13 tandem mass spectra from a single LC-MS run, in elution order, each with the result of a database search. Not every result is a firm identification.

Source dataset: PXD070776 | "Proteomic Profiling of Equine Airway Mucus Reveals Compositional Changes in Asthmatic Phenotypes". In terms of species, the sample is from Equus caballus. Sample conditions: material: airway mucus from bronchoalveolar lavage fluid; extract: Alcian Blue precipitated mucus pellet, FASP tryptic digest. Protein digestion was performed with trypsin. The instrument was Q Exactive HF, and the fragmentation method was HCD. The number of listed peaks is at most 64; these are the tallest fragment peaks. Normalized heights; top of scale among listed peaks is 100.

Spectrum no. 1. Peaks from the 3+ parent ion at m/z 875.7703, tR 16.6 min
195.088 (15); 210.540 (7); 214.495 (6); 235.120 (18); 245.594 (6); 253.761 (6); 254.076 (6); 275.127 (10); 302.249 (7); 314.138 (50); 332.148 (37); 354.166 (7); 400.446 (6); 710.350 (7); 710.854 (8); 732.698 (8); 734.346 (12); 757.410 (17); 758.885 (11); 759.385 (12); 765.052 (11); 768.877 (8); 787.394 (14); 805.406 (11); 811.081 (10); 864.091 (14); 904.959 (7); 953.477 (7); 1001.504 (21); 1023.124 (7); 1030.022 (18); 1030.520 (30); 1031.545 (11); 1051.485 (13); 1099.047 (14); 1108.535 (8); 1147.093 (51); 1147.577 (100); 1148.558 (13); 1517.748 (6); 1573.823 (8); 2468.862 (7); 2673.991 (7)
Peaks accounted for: 757.410 (y7) | 1031.545 (y9 +HH) | 710.350 (y13++) | 758.885 (y14++ +P) | 787.394 (y15++ +G) | 1001.504 (y19++) | 1030.022 (y20++ +G) | 1147.093 (y22++ +PH) | 765.052 (y22+++) | 195.088 (b2 +GH) | 332.148 (b3 +H) | 1051.485 (b10) | 1108.535 (b11 +G) | 768.877 (b15++) | 314.138 (b3-H2O) | 235.120 (int. HP) | 275.127 (int. HH) | 710.854 (y13++ isotope) | 759.385 (y14++ isotope) | 1030.520 (y20++ isotope)
Candidate: GHHPHGPPPHGPPPHGHHPHGPPPR at M+1
Confidence in the match: 90%
Could also be: n/a
Modifications: none; Share of listed intensity explained: 57%; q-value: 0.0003; From protein: Histidine-rich glycoprotein (hrg, A0A915VF08); Protein's organism: Equus caballus; Order not shown by the fragments: G1-H2, P4-H5, P7-H10, P13-H15, P19-R25

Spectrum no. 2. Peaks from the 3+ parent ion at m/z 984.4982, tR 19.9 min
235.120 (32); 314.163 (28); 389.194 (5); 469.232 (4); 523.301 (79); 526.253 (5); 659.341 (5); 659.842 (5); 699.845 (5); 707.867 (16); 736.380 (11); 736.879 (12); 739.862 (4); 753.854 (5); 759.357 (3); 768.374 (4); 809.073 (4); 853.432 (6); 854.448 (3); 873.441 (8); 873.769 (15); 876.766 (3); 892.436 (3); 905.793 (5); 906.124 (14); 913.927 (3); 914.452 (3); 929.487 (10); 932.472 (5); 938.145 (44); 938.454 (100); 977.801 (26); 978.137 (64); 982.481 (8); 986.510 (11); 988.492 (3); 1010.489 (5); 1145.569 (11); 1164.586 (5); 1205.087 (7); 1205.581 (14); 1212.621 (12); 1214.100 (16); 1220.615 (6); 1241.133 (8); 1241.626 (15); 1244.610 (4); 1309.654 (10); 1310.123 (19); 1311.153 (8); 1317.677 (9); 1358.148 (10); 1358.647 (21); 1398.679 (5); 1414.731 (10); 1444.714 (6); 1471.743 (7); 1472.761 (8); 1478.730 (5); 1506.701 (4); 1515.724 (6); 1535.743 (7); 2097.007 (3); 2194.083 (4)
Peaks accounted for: 523.301 (y5) | 929.487 (y9) | 986.510 (y10 +G) | 1220.615 (y12 +PH) | 1317.677 (y13 +P) | 659.341 (y13++) | 1414.731 (y14 +P) | 707.867 (y14++) | 1471.743 (y15 +G) | 736.380 (y15++) | 853.432 (y17++ +PH) | 1010.489 (y20++ +GPC(+57.02)) | 1212.621 (y24++) | 1241.133 (y25++ +G) | 1309.654 (y26++ +H) | 873.441 (y26+++) | 905.793 (y27+++ +P) | 938.145 (y28+++ +P) | 235.120 (b2 +HP) | 469.232 (b4 +PH) | 526.253 (b5 +G) | 1244.610 (b12) | 1478.730 (b14 +PH) | 739.862 (b14++) | 1535.743 (b15 +G) | 768.374 (b15++) | 982.481 (b19++) | 1214.100 (b24++) | 314.163 (b3-H2O) | 1205.087 (b24-H2O++) | 389.194 (int. PPHG) | 659.842 (y13++ isotope) | 736.879 (y15++ isotope) | 873.769 (y26+++ isotope) | 906.124 (y27+++ isotope) | 1205.581 (b24-H2O++ isotope) | 1241.626 (y25++ isotope)
Candidate: HPPHGPPPLGPC(+57.02)PHGPPPHGPPPDGPPPR at M+2
Confidence in the match: 90%
Could also be: n/a
Modifications: carbamidomethylation on C12; Share of listed intensity explained: 58%; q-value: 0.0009; From protein: Histidine-rich glycoprotein (hrg, A0A915VF08); Protein's organism: Equus caballus; Order not shown by the fragments: P6-L9, G10-C12, P13-H14, P18-H19, P21-D24, G25-R29

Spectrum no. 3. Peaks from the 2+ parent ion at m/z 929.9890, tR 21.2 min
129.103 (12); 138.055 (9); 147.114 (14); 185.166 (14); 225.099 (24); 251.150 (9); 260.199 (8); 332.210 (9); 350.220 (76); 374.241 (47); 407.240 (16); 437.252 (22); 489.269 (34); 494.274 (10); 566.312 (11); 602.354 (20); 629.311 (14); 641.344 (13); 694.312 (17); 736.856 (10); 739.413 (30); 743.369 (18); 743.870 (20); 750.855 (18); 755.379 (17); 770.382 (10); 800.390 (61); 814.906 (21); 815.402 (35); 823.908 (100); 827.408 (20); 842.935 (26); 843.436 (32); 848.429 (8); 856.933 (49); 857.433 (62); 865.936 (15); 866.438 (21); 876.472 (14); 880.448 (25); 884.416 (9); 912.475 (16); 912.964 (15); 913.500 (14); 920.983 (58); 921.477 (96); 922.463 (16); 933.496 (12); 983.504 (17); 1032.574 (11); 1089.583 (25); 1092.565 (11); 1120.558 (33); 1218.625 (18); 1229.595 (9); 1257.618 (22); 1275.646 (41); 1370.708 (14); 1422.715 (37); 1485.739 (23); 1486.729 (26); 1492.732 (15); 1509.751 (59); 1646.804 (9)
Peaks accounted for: 147.114 (y1 +K) | 260.199 (y2 +L) | 374.241 (y3 +N) | 489.269 (y4 +D) | 602.354 (y5 +L) | 739.413 (y6 +H) | 933.496 (y7 +H(+57.02)) | 1089.583 (y9 +GV) | 1218.625 (y10 +E) | 1275.646 (y11 +G) | 1422.715 (y12 +F) | 1509.751 (y13 +S) | 755.379 (y13++) | 1646.804 (y14 +H) | 823.908 (y14++) | 880.448 (y15++ +L) | 350.220 (b3 +VLH) | 437.252 (b4 +S) | 641.344 (b6 +FG) | 770.382 (b7 +E) | 827.408 (b8 +G) | 1120.558 (b10 +VH(+57.02)) | 1257.618 (b11 +H) | 629.311 (b11++) | 1370.708 (b12 +L) | 1485.739 (b13 +D) | 743.369 (b13++) | 800.390 (b14++ +N) | 856.933 (b15++ +L) | 129.103 (y1-H2O) | 1492.732 (y13-NH3) | 814.906 (y14-H2O++) | 815.402 (y14-NH3++) | 332.210 (b3-H2O) | 566.312 (b5-H2O) | 185.166 (a2) | 1092.565 (a10) | 920.983 (precursor-H2O++) | 921.477 (precursor-NH3++) | 225.099 (int. HS) | 251.150 (int. LH) | 743.870 (b13++ isotope) | 857.433 (b15++ isotope)
Candidate: VLHSFGEGVH(+57.02)HLDNLK
Confidence in the match: 50%
Could also be: n/a

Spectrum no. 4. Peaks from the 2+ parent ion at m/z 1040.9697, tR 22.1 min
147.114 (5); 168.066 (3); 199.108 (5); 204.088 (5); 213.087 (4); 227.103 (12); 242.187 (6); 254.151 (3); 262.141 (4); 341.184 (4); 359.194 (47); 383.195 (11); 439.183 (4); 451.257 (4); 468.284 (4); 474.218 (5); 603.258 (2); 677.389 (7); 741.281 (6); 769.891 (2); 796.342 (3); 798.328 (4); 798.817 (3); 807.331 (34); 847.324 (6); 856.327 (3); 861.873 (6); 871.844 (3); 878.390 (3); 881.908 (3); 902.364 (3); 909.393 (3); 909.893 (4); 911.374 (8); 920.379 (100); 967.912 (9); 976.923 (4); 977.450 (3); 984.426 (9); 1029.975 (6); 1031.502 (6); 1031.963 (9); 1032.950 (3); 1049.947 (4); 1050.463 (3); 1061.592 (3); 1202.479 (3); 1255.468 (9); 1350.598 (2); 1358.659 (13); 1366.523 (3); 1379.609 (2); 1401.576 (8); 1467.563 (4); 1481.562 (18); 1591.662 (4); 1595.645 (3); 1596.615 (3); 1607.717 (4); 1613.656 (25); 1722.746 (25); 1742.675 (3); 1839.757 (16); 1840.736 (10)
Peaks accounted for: 147.114 (y1 +K) | 262.141 (y2 +D) | 359.194 (y3 +P) | 474.218 (y4 +D) | 603.258 (y5 +E) | 878.390 (y7 +FQ) | 1379.609 (y12) | 1613.656 (y14 +PD(+21.98)) | 807.331 (y14++) | 1742.675 (y15 +E) | 871.844 (y15++) | 1839.757 (y16 +P) | 920.379 (y16++) | 984.426 (y17++ +K) | 242.187 (b2 +LK) | 468.284 (b4 +PE) | 1350.598 (b12) | 1607.717 (b14 +QE) | 1722.746 (b15 +D) | 861.873 (b15++) | 967.912 (b17++ +PD) | 341.184 (y3-H2O) | 1595.645 (y14-H2O) | 1596.615 (y14-NH3) | 798.328 (y14-H2O++) | 798.817 (y14-NH3++) | 911.374 (y16-H2O++) | 451.257 (b4-NH3) | 1031.963 (precursor-H2O++) | 199.108 (int. PE-CO) | 213.087 (int. DP) | 227.103 (int. PE)
Candidate: LKPEPDAQC(+57.02)AAFQEDPDK with a sodium ion in place of a proton (+21.982 Da) (unlocalised)
Confidence in the match: 90%
Could also be: n/a

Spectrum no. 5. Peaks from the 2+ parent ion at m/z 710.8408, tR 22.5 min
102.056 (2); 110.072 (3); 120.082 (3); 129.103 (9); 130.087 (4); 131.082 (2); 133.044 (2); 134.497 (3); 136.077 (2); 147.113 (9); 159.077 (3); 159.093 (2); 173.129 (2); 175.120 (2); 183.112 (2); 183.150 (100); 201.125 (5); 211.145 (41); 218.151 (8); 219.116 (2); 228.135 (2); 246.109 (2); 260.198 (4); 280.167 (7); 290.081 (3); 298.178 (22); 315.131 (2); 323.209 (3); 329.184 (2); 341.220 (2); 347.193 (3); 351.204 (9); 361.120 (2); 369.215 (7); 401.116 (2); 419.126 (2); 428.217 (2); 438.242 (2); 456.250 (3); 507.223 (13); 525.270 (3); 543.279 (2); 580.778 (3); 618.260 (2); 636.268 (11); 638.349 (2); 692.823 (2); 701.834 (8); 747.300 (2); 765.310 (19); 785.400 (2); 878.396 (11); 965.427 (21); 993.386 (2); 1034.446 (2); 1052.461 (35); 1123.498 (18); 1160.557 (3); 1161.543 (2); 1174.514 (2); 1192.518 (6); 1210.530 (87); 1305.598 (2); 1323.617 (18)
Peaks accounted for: 147.113 (y1 +K) | 218.151 (y2 +A) | 347.193 (y3 +E) | 507.223 (y4 +C(+57.02)) | 636.268 (y5 +E) | 765.310 (y6 +E) | 878.396 (y7 +I) | 965.427 (y8 +S) | 1052.461 (y9 +S) | 1123.498 (y10 +A) | 1210.530 (y11 +S) | 1323.617 (y12 +L) | 211.145 (b2 +PL) | 298.178 (b3 +S) | 369.215 (b4 +A) | 456.250 (b5 +S) | 543.279 (b6 +S) | 785.400 (b8 +IE) | 129.103 (y1-H2O) | 130.087 (y1-NH3) | 201.125 (y2-NH3) | 329.184 (y3-H2O) | 618.260 (y5-H2O) | 747.300 (y6-H2O) | 1034.446 (y9-H2O) | 1192.518 (y11-H2O) | 1305.598 (y12-H2O) | 280.167 (b3-H2O) | 351.204 (b4-H2O) | 525.270 (b6-H2O) | 638.349 (b7-H2O) | 183.150 (a2) | 341.220 (a4) | 701.834 (precursor-H2O++) | 131.082 (int. SA-CO) | 159.077 (int. SA) | 246.109 (int. SAS) | 290.081 (int. EC(+57.02)) | 361.120 (int. C(+57.02)EA) | 401.116 (int. EEC(+57.02)-H2O) | 419.126 (int. EEC(+57.02)) | 102.056 (E immonium) | 133.044 (C(cam) immonium)
Candidate: PLSASSIEEC(+57.02)EAK
Confidence in the match: 99%
Could also be: n/a
Modifications: carbamidomethylation on C10; Share of listed intensity explained: 91%; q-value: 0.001; From protein: Plasminogen (PLG, A0A9L0SQ87); Protein's organism: Equus caballus; Order not shown by the fragments: none

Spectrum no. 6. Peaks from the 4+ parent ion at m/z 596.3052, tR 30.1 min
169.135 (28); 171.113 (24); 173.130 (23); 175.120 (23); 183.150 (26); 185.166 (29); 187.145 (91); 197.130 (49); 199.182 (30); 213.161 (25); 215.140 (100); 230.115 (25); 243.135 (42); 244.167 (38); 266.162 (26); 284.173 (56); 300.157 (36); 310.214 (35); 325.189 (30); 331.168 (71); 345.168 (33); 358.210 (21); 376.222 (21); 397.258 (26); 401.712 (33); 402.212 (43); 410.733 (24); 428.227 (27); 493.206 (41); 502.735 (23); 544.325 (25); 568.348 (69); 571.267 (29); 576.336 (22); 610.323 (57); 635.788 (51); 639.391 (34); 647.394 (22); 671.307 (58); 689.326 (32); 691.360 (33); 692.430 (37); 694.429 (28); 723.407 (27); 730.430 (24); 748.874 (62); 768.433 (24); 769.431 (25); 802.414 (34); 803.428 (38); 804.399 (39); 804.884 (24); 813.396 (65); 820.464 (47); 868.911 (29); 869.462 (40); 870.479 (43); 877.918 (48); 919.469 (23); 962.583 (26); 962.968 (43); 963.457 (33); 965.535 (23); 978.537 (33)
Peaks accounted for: 284.173 (y2 +HK) | 397.258 (y3 +L) | 694.429 (y6 +PTV) | 576.336 (y10++) | 691.360 (y12++ +DD) | 748.874 (y13++ +D) | 813.396 (y14++ +E) | 877.918 (y15++ +E) | 962.968 (y17++ +GL) | 215.140 (b2 +LT) | 266.162 (y2-H2O) | 804.399 (y14-H2O++) | 804.884 (y14-NH3++) | 868.911 (y15-H2O++) | 197.130 (b2-H2O) | 310.214 (b3-H2O) | 187.145 (a2) | 300.157 (int. LEG)
Candidate: LTLEGLEEDDDDRVSPTVLHK at M+1
Confidence in the match: 99%
Could also be: n/a
Modifications: none; Share of listed intensity explained: 35%; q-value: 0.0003; Order not shown by the fragments: L1-T2, L3-E4, G5-L6, D12-S15, P16-V18, H20-K21

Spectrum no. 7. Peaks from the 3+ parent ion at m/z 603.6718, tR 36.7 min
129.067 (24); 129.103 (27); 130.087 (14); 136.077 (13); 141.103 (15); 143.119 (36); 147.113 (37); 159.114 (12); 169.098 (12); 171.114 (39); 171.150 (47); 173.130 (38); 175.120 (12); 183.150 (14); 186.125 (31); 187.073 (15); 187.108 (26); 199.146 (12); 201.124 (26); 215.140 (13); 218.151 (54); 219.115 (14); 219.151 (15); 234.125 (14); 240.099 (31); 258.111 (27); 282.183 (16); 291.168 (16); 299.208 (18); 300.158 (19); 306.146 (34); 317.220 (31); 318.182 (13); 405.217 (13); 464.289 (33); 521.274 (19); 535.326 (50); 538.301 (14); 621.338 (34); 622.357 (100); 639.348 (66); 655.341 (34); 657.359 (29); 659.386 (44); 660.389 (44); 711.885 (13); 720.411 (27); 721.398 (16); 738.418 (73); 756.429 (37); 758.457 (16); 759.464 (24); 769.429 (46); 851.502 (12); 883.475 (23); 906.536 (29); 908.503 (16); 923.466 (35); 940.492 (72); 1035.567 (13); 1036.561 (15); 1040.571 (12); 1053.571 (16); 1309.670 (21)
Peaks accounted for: 147.113 (y1 +K) | 218.151 (y2 +A) | 317.220 (y3 +V) | 159.114 (y3++) | 464.289 (y4 +F) | 535.326 (y5 +A) | 622.357 (y6 +S) | 769.429 (y7 +F) | 883.475 (y8 +N) | 940.492 (y9 +G) | 1053.571 (y10 +L) | 258.111 (b2 +EQ) | 657.359 (b5 +LK(+57.02)T) | 756.429 (b6 +V) | 1040.571 (b9 +LGN) | 129.103 (y1-H2O) | 130.087 (y1-NH3) | 201.124 (y2-NH3) | 299.208 (y3-H2O) | 923.466 (y9-NH3) | 1035.567 (y10-H2O) | 1036.561 (y10-NH3) | 240.099 (b2-H2O) | 538.301 (b4-H2O) | 639.348 (b5-H2O) | 738.418 (b6-H2O) | 851.502 (b7-H2O) | 143.119 (int. LG-CO) | 171.114 (int. LG) | 219.115 (int. AF) | 306.146 (int. FSA) | 318.182 (int. AFV) | 405.217 (int. SAFV)
Candidate: EQLK(+57.02)TVLGNFSAFVAK
Confidence in the match: 70%
Could also be: n/a

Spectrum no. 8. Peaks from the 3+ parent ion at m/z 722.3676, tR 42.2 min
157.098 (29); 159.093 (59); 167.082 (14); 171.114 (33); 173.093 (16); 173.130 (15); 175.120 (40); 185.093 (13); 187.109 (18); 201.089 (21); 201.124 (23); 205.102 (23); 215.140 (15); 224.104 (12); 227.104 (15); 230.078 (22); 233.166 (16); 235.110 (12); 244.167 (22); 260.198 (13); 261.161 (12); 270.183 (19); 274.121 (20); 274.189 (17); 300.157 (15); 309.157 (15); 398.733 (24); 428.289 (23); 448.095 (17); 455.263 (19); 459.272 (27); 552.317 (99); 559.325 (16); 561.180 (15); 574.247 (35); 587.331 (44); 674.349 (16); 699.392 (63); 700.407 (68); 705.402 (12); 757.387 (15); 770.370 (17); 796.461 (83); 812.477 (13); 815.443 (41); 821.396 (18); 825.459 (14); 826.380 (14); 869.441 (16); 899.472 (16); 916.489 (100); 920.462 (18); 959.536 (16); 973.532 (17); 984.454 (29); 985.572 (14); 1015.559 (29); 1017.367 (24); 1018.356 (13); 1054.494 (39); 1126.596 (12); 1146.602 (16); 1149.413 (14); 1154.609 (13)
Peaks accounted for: 796.461 (y7) | 398.733 (y7++) | 826.380 (b7) | 1054.494 (b9 +LD) | 205.102 (a2) | 159.093 (W immonium)
Candidate: TMDIDHILDWQPPEVVQK at M+1
Confidence in the match: 35%
Could also be: n/a

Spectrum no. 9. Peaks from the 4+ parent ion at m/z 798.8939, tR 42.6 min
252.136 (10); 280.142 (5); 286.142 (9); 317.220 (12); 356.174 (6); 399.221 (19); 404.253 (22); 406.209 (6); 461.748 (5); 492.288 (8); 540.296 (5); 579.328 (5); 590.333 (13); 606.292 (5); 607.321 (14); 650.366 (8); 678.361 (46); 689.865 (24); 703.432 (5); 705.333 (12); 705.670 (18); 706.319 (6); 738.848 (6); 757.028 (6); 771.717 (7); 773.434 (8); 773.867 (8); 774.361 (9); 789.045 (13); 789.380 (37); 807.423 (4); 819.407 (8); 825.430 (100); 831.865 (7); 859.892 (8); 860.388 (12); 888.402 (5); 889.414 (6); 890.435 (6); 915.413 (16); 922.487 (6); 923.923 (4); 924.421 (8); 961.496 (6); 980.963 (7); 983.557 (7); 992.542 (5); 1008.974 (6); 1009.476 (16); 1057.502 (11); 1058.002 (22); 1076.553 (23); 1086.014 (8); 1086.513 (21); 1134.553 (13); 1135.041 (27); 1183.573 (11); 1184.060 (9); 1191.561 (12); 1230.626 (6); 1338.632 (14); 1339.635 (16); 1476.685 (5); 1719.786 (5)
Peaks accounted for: 317.220 (y3 +LGK) | 404.253 (y4 +S) | 590.333 (y5 +W) | 961.496 (y8 +EEL) | 1191.561 (y10 +DD) | 1338.632 (y11 +F) | 773.867 (y13++ +AH) | 859.892 (y15++ +GD) | 923.923 (y16++ +Q) | 1008.974 (y18++ +GI) | 1086.014 (y20++ +GP) | 1134.553 (y21++ +P) | 789.045 (y22+++ +P) | 286.142 (b3 +DGL) | 399.221 (b4 +L) | 607.321 (b6 +AH) | 678.361 (b7 +A) | 825.430 (b8 +F) | 922.487 (b9 +P) | 461.748 (b9++) | 1076.553 (b11 +PG) | 1230.626 (b13 +PG) | 1057.502 (b21++) | 915.413 (y16-NH3++) | 807.423 (b8-H2O) | 579.328 (a6) | 650.366 (a7) | 252.136 (int. PPG) | 280.142 (int. AHA) | 356.174 (int. HAF) | 406.209 (int. PPGPG) | 774.361 (y13++ isotope) | 789.380 (y22+++ isotope) | 860.388 (y15++ isotope) | 924.421 (y16++ isotope) | 1009.476 (y18++ isotope) | 1058.002 (b21++ isotope) | 1086.513 (y20++ isotope) | 1339.635 (y11 isotope)
Candidate: DGLLAHAFPPGPGIQGDAHFDDEELWSLGK at M+3
Confidence in the match: 98%
Could also be: n/a
Modifications: none; Share of listed intensity explained: 73%; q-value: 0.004; Order not shown by the fragments: D1-L3, A5-H6, G16-D17, A18-H19, E23-L25, L28-K30

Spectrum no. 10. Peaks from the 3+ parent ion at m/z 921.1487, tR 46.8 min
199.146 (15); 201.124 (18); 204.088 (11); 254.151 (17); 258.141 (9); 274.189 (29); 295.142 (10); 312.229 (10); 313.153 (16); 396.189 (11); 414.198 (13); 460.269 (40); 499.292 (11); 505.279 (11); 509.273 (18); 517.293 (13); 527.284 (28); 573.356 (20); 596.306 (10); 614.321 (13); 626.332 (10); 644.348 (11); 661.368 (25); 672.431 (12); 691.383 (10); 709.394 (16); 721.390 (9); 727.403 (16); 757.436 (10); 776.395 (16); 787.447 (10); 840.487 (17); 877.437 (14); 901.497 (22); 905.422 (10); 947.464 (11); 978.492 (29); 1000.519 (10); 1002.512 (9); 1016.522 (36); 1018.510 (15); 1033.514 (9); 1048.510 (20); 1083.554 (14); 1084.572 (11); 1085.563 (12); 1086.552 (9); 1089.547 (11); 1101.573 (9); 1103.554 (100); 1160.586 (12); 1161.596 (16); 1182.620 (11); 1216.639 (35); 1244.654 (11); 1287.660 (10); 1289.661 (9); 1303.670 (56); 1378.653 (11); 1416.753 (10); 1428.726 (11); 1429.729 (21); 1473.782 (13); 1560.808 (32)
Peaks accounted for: 905.422 (y9) | 1018.510 (y10 +L) | 1089.547 (y11 +A) | 1160.586 (y12 +A) | 1287.660 (b11) | 644.348 (b11++) | 258.141 (y5-H2O++) | 1101.573 (y22-NH3++) | 1161.596 (y12 isotope)
Candidate: QQ(+0.98)HFLTGLLFTELAAALDAEGEGISK at M+1
Confidence in the match: 40%
Could also be: QQHFLTGLLFTELAAALDAEGEGISK at M+2 (prob. 15%)
A deamidated peptide is hard to tell from a heavier isotope of the unmodified one.

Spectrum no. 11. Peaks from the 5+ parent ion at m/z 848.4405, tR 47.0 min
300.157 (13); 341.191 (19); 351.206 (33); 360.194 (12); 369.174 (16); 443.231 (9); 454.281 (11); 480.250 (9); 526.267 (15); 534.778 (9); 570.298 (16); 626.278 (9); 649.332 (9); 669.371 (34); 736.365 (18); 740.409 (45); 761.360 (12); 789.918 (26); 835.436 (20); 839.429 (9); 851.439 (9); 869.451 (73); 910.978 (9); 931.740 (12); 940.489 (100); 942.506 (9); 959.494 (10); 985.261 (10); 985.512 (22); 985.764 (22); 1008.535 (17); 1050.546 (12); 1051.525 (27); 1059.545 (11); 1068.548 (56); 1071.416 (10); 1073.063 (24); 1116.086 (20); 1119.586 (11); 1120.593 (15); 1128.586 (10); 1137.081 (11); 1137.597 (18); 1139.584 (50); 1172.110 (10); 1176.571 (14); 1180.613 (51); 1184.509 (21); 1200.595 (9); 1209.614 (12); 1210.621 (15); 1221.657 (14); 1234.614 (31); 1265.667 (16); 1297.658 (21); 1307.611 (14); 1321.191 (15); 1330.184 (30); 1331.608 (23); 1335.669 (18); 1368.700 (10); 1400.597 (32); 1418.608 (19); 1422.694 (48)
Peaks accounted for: 454.281 (y4) | 669.371 (y6 +SQ) | 740.409 (y7 +A) | 869.451 (y8 +E) | 940.489 (y9 +A) | 1068.548 (y10 +Q) | 534.778 (y10++) | 1139.584 (y11 +A) | 570.298 (y11++) | 1210.621 (y12 +A) | 1297.658 (y13 +S) | 649.332 (y13++) | 1368.700 (y14 +A) | 789.918 (y16++ +PL) | 910.978 (y18++ +IE) | 300.157 (b3 +EGI) | 1265.667 (b23++) | 1330.184 (b24++ +E) | 851.439 (y8-H2O) | 1050.546 (y10-H2O) | 1051.525 (y10-NH3) | 526.267 (y10-NH3++) | 626.278 (b6-H2O) | 1176.571 (b11-H2O) | 1307.611 (b12-H2O) | 1200.595 (b22-NH3++)
Candidate: EGISQEALHTQMLTAVQEISHLIEPLASAAQAEASQLGHK at M+1
Confidence in the match: 85%
Could also be: n/a
Modifications: none; Share of listed intensity explained: 49%; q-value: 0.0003; From protein: Talin 1 (TLN1, A0A9L0T6A2); Protein's organism: Equus caballus; Order not shown by the fragments: E1-I3, S4-L22, P25-L26, S35-Q36, L37-K40

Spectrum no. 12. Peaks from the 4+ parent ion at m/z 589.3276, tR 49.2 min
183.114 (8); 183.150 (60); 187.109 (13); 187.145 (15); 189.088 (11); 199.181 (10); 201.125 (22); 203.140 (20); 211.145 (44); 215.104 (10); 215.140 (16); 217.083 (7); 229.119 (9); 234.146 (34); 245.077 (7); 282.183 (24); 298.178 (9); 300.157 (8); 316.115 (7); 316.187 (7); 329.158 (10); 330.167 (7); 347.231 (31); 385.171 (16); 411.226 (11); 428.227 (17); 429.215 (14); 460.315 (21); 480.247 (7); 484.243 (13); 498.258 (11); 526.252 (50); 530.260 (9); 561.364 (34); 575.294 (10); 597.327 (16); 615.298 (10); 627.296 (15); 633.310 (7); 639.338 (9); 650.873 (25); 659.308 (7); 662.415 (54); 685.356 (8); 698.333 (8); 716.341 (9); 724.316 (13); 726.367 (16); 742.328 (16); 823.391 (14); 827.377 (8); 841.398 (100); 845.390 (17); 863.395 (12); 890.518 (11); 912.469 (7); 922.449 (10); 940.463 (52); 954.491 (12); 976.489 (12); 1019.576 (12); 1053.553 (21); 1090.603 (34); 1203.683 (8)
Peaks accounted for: 234.146 (y2 +SK) | 347.231 (y3 +L) | 460.315 (y4 +I) | 561.364 (y5 +T) | 662.415 (y6 +T) | 890.518 (y8 +DI) | 1019.576 (y9 +E) | 1090.603 (y10 +A) | 1203.683 (y11 +L) | 650.873 (y12++ +P) | 298.178 (b3 +VPT) | 484.243 (b5 +AD) | 597.327 (b6 +L) | 726.367 (b7 +E) | 841.398 (b8 +D) | 940.463 (b9 +V) | 1053.553 (b10 +L) | 823.391 (b8-H2O) | 922.449 (b9-H2O) | 912.469 (a9) | 183.114 (int. LS-H2O) | 183.150 (int. LP-CO) | 187.109 (int. DV-CO) | 187.145 (int. IT-CO) | 201.125 (int. LS) | 211.145 (int. LP) | 215.104 (int. DV) | 215.140 (int. IT) | 217.083 (int. ED-CO) | 229.119 (int. DL) | 245.077 (int. ED) | 282.183 (int. PLA) | 300.157 (int. ADL) | 316.115 (int. AED) | 316.187 (int. ITT) | 330.167 (int. DIT) | 385.171 (int. PTAD) | 411.226 (int. PLAE) | 498.258 (int. PTADL) | 526.252 (int. PLAED) | 639.338 (int. PLAEDI)
Candidate: VPTADLEDVLPLAEDITTILSK at M+1
Confidence in the match: 98%
Could also be: n/a
Modifications: none; Share of listed intensity explained: 77%; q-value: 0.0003; From protein: Vitamin D-binding protein (GC, F6T0P6); Protein's organism: Equus caballus; Order not shown by the fragments: V1-T3, A4-D5, D15-I16, S21-K22

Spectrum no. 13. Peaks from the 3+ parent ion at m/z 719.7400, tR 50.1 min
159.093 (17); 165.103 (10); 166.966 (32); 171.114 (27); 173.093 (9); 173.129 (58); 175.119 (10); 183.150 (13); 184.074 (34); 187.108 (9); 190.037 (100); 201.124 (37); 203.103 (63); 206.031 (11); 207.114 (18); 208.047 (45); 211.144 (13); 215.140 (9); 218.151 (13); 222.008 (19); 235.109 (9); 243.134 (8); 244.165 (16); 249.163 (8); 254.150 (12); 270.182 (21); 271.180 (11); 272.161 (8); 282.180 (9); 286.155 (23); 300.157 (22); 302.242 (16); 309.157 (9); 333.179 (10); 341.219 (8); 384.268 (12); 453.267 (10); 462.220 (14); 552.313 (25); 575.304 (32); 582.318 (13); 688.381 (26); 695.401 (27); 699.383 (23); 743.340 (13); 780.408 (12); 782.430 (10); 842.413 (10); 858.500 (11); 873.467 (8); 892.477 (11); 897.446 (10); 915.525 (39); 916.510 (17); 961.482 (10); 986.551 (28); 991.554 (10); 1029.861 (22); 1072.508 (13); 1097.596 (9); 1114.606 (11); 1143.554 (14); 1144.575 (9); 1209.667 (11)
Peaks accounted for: 218.151 (y2 +AK) | 333.179 (y3 +D) | 462.220 (y4 +E) | 575.304 (y5 +I) | 688.381 (y6 +I) | 858.500 (y8 +GL) | 915.525 (y9 +G) | 986.551 (y10 +A) | 1114.606 (y11 +Q) | 873.467 (y16++) | 201.124 (b2 +SL) | 782.430 (b7) | 1097.596 (y11-NH3) | 173.129 (a2) | 270.182 (a3) | 341.219 (int. GGLI) | 582.318 (int. PLLEE) | 695.401 (int. PLLEEL)
Candidate: SLPLLEELFQAGGLIIEDAK at M+1
Confidence in the match: 99%
Could also be: n/a
Modifications: none; Share of listed intensity explained: 31%; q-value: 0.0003; From protein: Lipid-binding serum glycoprotein N-terminal domain-containing protein (LOC100069028, F7D7M7); Protein's organism: Equus caballus; Order not shown by the fragments: S1-L2, P3-L4, L5-E7, L8-F9, G13-L14, A19-K20